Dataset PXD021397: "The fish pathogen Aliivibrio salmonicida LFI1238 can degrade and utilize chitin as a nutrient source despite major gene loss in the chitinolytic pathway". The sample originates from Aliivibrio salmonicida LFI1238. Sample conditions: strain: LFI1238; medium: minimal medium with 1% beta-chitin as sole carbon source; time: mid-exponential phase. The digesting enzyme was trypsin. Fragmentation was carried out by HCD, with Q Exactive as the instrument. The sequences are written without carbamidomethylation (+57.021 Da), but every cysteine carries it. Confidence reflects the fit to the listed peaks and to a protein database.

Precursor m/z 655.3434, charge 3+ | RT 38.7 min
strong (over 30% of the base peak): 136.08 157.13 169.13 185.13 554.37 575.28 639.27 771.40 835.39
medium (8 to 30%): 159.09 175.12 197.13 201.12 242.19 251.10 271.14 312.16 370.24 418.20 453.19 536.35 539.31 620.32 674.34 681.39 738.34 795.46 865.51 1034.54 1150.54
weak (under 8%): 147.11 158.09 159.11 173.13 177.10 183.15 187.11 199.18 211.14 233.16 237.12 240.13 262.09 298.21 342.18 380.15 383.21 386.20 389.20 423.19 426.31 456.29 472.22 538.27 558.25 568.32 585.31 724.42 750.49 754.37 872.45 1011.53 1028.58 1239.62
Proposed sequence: ALLKQPVDYTPVWMM(ox)R (55%); or ALLKQPVDYTPVWM(ox)MR (40%)
These differ only in where the modification sits.
Species: Aliivibrio salmonicida
Identified fragments for the leading candidate: 136.08 -> imm Y, 157.13 -> a2, 158.09 -> y1-NH3, 159.09 -> imm W, 169.13 -> int PV-CO, 175.12 -> y1, 185.13 -> b2, 197.13 -> int PV, 242.19 -> int LK, 298.21 -> b3, 312.16 -> int PVD, 370.24 -> int LKQ, 380.15 -> int DYT, 383.21 -> int PVW, 386.20 -> y6-CH4SO 2+, 389.20 -> y3-CH4SO, 418.20 -> y6 2+, 426.31 -> b4, 453.19 -> y3, 536.35 -> b5-H2O, 554.37 -> b5, 575.28 -> y4-CH4SO, 639.27 -> y4, 674.34 -> y5-CH4SO, 738.34 -> y5, 750.49 -> b7, 771.40 -> y6-CH4SO, 835.39 -> y6, 865.51 -> b8, 872.45 -> y7-CH4SO, 1028.58 -> b9, 1150.54 -> y9-CH4SO